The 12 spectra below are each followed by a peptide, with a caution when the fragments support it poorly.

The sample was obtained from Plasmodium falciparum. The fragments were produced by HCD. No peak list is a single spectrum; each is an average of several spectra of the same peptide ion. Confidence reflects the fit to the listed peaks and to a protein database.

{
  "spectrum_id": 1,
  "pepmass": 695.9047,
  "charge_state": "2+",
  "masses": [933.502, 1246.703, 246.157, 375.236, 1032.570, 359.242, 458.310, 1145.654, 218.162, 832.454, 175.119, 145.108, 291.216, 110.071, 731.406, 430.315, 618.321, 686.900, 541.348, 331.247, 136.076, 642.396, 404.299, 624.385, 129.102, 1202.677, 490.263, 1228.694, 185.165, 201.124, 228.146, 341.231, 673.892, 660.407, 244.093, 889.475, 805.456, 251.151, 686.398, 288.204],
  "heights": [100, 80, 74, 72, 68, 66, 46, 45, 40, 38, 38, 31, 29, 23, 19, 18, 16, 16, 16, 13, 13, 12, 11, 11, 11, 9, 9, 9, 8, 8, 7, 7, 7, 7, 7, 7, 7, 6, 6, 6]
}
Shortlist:
1) (+144.10)-TIVTTLQDSIR (confidence 99%)
Cleavages seen: 10 of 10
Peaks accounted for: 145.108 = cleaved tag, 175.119 = y1, 201.124 = int. VT, 218.162 = a1, 244.093 = int. QD, 246.157 = b1, 288.204 = y2, 331.247 = a2, 341.231 = b2-H2O, 359.242 = b2, 375.236 = y3, 430.315 = a3, 458.310 = b3, 490.263 = y4, 541.348 = b4-H2O, 618.321 = y5, 642.396 = b5-H2O, 660.407 = b5, 686.900 = parent-H2O(2+), 731.406 = y6, 832.454 = y7, 933.502 = y8, 1032.570 = y9, 1145.654 = y10

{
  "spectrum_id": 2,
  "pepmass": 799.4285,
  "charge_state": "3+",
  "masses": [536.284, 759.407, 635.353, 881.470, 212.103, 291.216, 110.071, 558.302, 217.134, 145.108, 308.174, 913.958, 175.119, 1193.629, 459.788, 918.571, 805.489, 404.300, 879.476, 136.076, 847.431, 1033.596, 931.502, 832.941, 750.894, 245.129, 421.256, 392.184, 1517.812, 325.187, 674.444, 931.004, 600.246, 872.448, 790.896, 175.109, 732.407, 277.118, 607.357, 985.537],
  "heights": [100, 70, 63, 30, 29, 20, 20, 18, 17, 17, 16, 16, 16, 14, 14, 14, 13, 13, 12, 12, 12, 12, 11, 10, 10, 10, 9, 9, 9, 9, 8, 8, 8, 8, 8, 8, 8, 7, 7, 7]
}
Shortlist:
1) (+144.10)-YLDVPFPNLC(+57.02)DIMNLK(+144.10)R (confidence 99%)
Cleavages seen: 12 of 16
Peaks accounted for: 136.076 = imm(Y), 145.108 = cleaved tag, 175.119 = y1, 212.103 = int. PN, 217.134 = int. PF-CO, 245.129 = int. PF, 308.174 = b1, 325.187 = int. PNL, 421.256 = b2, 459.788 = y6(2+), 536.284 = b3, 600.246 = int. PNLC(+57.02)D, 607.357 = a4, 635.353 = b4, 674.444 = y4, 732.407 = b5, 750.894 = y11-NH3(2+), 759.407 = y11(2+), 805.489 = y5, 832.941 = y12(2+), 879.476 = b6, 881.470 = y13(2+), 918.571 = y6, 931.004 = y14(2+), 931.502 = y14(2+) isotope, 1033.596 = y7, 1193.629 = y8, 1517.812 = y11

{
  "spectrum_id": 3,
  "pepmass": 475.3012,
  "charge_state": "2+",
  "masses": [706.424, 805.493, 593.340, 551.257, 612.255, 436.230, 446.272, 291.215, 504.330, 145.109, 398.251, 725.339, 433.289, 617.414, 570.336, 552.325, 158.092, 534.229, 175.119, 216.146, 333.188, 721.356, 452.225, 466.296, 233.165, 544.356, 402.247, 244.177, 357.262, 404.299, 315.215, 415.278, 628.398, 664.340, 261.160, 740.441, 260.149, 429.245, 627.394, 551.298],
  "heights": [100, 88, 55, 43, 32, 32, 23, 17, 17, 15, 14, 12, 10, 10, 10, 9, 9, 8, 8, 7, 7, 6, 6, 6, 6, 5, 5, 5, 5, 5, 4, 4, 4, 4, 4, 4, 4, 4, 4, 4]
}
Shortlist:
1) (+144.10)-VLFLASR (confidence 99%)
Cleavages seen: 5 of 6
Peaks accounted for: 145.109 = cleaved tag, 158.092 = y1-NH3, 175.119 = y1, 233.165 = int. LF-CO, 244.177 = b1, 261.160 = int. LF, 333.188 = y3, 357.262 = b2, 429.245 = y4-NH3, 446.272 = y4, 466.296 = parent-H2O(2+), 504.330 = b3, 593.340 = y5, 617.414 = b4, 706.424 = y6

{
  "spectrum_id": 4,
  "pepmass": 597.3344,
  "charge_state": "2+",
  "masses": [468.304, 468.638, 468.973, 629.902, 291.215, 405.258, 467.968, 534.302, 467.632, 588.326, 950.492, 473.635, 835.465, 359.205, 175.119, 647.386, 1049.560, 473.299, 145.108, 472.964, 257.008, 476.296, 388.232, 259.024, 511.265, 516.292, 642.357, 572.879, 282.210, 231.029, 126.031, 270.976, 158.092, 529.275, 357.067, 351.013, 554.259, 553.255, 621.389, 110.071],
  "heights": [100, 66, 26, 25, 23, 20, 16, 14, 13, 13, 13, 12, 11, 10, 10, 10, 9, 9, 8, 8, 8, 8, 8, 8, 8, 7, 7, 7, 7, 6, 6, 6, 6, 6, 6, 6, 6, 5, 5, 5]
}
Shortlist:
1) (+144.10)-VDSTIENK(+144.10) (confidence 99%)
Cleavages seen: 6 of 7
Peaks accounted for: 145.108 = cleaved tag, 291.215 = y1, 359.205 = b2, 388.232 = y2-NH3, 405.258 = y2, 516.292 = y3-H2O, 529.275 = b4-H2O, 534.302 = y3, 588.326 = parent-H2O(2+), 642.357 = b5-H2O, 647.386 = y4, 835.465 = y6, 950.492 = y7

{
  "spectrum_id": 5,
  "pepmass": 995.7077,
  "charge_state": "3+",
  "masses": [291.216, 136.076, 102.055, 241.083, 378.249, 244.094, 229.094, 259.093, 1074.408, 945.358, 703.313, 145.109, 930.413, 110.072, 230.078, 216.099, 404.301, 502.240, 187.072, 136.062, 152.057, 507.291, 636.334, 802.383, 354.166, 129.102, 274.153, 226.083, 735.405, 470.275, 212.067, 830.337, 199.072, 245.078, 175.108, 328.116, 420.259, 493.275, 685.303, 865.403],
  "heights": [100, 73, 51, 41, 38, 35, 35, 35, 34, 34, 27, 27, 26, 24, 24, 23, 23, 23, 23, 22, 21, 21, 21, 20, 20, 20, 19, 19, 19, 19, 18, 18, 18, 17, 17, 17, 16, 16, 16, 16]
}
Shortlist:
1) (+144.10)-YDYEDDEIES(+79.97)DYDDEEDQDSK(+144.10) (confidence 50%)
2) (+144.10)-YDYEDDEIESDY(+79.97)DDEEDQDSK(+144.10) (confidence 35%)
The peaks do not settle the modification site.
Peaks accounted for under the best match: 102.055 = imm(E), 136.076 = imm(Y), 145.109 = cleaved tag, 291.216 = y1, 378.249 = y2, 493.275 = y3, 830.337 = b5, 865.403 = y6, 945.358 = b6, 1074.408 = b7

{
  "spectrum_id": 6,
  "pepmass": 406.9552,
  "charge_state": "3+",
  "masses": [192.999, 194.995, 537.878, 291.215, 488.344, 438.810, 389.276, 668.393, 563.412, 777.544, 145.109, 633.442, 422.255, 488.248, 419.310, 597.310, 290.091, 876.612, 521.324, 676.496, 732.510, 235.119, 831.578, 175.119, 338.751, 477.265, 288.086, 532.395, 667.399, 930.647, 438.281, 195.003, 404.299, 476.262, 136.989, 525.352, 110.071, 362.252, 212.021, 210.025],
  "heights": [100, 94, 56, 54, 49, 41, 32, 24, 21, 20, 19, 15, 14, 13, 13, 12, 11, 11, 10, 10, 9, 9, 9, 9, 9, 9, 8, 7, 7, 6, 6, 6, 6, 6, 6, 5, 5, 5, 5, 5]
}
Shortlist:
1) (+144.10)-VVVTLK(+144.10)K(+144.10) (confidence 99%)
Cleavages seen: 6 of 6
Peaks accounted for: 145.109 = cleaved tag, 291.215 = y1, 338.751 = y3(2+), 389.276 = y4(2+), 438.810 = y5(2+), 488.344 = y6(2+), 525.352 = b4-H2O, 563.412 = y2, 676.496 = y3, 777.544 = y4, 876.612 = y5

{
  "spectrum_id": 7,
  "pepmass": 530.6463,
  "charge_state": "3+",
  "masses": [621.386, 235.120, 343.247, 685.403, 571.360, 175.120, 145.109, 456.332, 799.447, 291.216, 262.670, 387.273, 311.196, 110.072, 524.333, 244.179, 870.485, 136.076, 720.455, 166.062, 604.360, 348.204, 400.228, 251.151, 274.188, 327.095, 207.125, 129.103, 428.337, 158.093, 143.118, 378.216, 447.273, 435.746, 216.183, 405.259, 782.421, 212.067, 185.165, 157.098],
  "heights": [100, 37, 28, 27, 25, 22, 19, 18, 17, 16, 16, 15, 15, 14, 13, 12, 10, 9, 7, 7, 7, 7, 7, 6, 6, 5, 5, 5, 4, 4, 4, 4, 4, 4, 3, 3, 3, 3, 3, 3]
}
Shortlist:
1) (+144.10)-VVIDNNAVPHLVR (confidence 99%)
Cleavages seen: 12 of 12
Peaks accounted for: 110.072 = imm(H), 145.109 = cleaved tag, 158.093 = y1-NH3, 175.120 = y1, 207.125 = int. PH-CO, 216.183 = a1, 235.120 = int. PH, 244.179 = b1, 251.151 = int. HL, 262.670 = y4(2+), 274.188 = y2, 311.196 = y5(2+), 343.247 = b2, 348.204 = int. PHL, 387.273 = y3, 428.337 = a3, 447.273 = int. VPHL, 456.332 = b3, 524.333 = y4, 571.360 = b4, 604.360 = y5-NH3, 621.386 = y5, 685.403 = b5, 720.455 = y6, 782.421 = b6-NH3, 799.447 = b6, 870.485 = b7

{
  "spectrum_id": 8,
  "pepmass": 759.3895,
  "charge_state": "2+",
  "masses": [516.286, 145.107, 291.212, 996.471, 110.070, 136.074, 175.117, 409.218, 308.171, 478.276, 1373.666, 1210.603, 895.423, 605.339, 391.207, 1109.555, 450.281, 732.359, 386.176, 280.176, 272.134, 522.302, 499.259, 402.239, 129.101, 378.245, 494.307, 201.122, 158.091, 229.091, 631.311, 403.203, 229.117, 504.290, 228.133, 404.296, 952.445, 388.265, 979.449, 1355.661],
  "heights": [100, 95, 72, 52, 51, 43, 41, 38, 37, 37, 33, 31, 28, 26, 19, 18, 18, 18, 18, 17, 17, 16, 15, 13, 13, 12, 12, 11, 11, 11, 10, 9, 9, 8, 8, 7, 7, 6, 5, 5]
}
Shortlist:
1) (+144.10)-YTITYTDINNR (confidence 99%)
Cleavages seen: 9 of 10
Peaks accounted for: 136.074 = imm(Y), 145.107 = cleaved tag, 158.091 = y1-NH3, 175.117 = y1, 201.122 = int. DI-CO, 228.133 = int. IN, 229.091 = int. NN, 229.117 = int. DI, 272.134 = y2-NH3, 280.176 = a1, 308.171 = b1, 386.176 = y3-NH3, 391.207 = b2-H2O, 403.203 = y3, 409.218 = b2, 494.307 = a3, 499.259 = y4-NH3, 504.290 = b3-H2O, 516.286 = y4, 522.302 = b3, 605.339 = b4-H2O, 631.311 = y5, 732.359 = y6, 895.423 = y7, 979.449 = y8-NH3, 996.471 = y8, 1109.555 = y9, 1210.603 = y10

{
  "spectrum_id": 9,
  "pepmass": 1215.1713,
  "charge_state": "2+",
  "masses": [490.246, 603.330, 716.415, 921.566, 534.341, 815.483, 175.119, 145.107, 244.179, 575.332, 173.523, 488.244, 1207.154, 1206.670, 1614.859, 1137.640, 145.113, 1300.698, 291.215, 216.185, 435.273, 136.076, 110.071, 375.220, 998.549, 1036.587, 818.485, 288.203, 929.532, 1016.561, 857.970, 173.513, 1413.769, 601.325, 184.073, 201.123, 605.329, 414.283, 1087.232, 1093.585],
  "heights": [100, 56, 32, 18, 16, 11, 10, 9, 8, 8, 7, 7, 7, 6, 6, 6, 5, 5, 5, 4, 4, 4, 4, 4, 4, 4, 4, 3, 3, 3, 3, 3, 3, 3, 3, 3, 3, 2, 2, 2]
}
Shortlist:
1) (+144.10)-VMDIIVNSLYTDK(+144.10)DVFLR (confidence 99%)
Cleavages seen: 16 of 17
Peaks accounted for: 136.076 = imm(Y), 145.107 = cleaved tag, 175.119 = y1, 201.123 = int. SL, 216.185 = a1, 244.179 = b1, 288.203 = y2, 375.220 = b2, 435.273 = y3, 490.246 = b3, 534.341 = y4, 575.332 = a4, 603.330 = b4, 716.415 = b5, 815.483 = b6, 921.566 = y6, 929.532 = b7, 998.549 = b8-H2O, 1016.561 = b8, 1036.587 = y7, 1093.585 = y17(2+), 1137.640 = y8, 1206.670 = parent-NH3(2+), 1207.154 = parent-NH3(2+) isotope, 1300.698 = y9, 1614.859 = y12

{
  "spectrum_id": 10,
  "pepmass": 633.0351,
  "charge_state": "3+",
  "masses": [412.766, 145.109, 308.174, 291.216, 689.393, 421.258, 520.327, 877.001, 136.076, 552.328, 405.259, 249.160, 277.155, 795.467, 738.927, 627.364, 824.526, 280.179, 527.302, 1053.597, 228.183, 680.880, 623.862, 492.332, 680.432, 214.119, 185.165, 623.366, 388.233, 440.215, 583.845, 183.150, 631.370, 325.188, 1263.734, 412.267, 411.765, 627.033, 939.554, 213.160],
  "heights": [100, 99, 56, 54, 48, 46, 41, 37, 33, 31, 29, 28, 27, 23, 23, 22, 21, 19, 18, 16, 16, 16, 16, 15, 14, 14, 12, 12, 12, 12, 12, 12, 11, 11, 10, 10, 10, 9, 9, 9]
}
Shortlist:
1) (+144.10)-YLVNPLNDK(+144.10)FNK(+144.10) (confidence 99%)
Cleavages seen: 11 of 11
Peaks accounted for: 136.076 = imm(Y), 145.109 = cleaved tag, 185.165 = int. LV-CO, 213.160 = int. LV, 214.119 = int. VN, 280.179 = a1, 291.216 = y1, 308.174 = b1, 325.188 = int. NPL, 388.233 = y2-NH3, 405.259 = y2, 412.766 = y4(2+), 421.258 = b2, 440.215 = int. PLND, 492.332 = a3, 520.327 = b3, 527.302 = y6(2+), 552.328 = y3, 583.845 = y7(2+), 623.366 = y8-H2O(2+), 623.862 = y8-NH3(2+), 627.033 = parent-H2O(3+), 627.364 = parent-NH3(3+), 680.880 = y9-NH3(2+), 689.393 = y9(2+), 738.927 = y10(2+), 795.467 = y11(2+), 824.526 = y4, 939.554 = y5, 1053.597 = y6, 1263.734 = y8

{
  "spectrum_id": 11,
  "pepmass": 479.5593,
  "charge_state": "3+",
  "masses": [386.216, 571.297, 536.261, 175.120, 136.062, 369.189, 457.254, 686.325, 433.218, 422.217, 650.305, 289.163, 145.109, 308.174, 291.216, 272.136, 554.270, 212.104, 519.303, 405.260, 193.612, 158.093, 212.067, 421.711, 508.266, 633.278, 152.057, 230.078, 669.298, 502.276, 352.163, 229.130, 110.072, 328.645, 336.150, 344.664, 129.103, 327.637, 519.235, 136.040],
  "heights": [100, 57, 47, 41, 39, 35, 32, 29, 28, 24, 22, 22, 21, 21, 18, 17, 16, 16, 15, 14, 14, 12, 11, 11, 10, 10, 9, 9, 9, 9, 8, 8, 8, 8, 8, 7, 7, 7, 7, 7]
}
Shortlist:
1) (+144.10)-YNNNTDNAPNR (confidence 99%)
Cleavages seen: 10 of 10
Peaks accounted for: 145.109 = cleaved tag, 158.093 = y1-NH3, 175.120 = y1, 193.612 = y3(2+), 212.104 = int. PN, 229.130 = y4(2+), 230.078 = int. DN, 272.136 = y2-NH3, 289.163 = y2, 308.174 = b1, 369.189 = y3-NH3, 386.216 = y3, 422.217 = b2, 457.254 = y4, 508.266 = a3, 519.235 = b3-NH3, 536.261 = b3, 554.270 = y5-NH3, 571.297 = y5, 633.278 = b4-NH3, 650.305 = b4, 669.298 = y6-NH3, 686.325 = y6

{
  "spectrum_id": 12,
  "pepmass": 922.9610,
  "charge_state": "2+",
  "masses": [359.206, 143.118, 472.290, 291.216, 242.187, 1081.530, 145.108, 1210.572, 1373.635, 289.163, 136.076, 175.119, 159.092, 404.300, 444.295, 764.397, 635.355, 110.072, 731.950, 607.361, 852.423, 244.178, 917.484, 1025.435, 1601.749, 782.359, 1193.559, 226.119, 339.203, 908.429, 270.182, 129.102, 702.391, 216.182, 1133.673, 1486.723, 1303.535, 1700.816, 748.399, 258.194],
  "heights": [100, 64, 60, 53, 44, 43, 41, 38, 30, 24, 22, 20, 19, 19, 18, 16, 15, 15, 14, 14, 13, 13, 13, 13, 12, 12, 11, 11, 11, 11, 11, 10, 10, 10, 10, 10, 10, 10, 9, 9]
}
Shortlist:
1) (+144.10)-VDLYEGTASFLSENR (confidence 99%)
Cleavages seen: 8 of 14
Protein: Glutathione reductase (GR, O15770)
Location: 150-164
Peaks accounted for: 136.076 = imm(Y), 145.108 = cleaved tag, 175.119 = y1, 216.182 = a1, 244.178 = b1, 289.163 = y2, 359.206 = b2, 444.295 = a3, 472.290 = b3, 607.361 = a4, 635.355 = b4, 764.397 = b5, 852.423 = y7, 1081.530 = y10, 1210.572 = y11, 1373.635 = y12, 1486.723 = y13, 1601.749 = y14